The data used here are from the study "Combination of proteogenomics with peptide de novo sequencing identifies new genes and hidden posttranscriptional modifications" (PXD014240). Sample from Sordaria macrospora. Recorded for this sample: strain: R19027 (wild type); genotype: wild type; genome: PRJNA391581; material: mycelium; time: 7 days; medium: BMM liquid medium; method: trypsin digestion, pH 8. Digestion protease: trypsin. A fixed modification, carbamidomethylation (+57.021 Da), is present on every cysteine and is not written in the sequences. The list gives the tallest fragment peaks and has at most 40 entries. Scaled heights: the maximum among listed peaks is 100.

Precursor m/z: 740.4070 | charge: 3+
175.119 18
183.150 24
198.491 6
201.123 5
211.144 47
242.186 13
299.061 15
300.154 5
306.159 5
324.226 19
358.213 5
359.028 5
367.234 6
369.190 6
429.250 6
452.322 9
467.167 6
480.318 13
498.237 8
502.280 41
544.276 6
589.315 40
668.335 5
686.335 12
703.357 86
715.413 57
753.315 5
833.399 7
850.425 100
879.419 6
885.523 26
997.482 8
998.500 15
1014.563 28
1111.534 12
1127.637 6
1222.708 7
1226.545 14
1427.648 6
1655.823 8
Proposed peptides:
  LKPLLPLFADNFFNSPVMR 99%
Modified residues: none
Precursor mass error: +0.9 ppm
Share of listed intensity explained: 68%
Cleavages seen: 11 of 18
Source protein: Presequence protease, mitochondrial (SMACR_03974, A0A8S9A2H5)
Species: Sordaria macrospora
Precursor neutral mass: 2218.199 Da
Order not shown by the fragments: L1-K2, P3-L4, L5-A9, P16-V17
Interpreted peaks: y7 (850.425); y6 (703.357); int. PL (211.144); y4 (502.280); y5 (589.315); int. PL-CO (183.150); int. PLL (324.226); y1 (175.119); y10 (1226.545); b2 (242.186); y9 (1111.534); y6-NH3 (686.335); b4 (452.322); y8 (997.482); b11 (1222.708); y7-NH3 (833.399); int. PLFA (429.250); int. PLFAD (544.276); y12-NH3 (1427.648); int. PLF (358.213); y2 (306.159)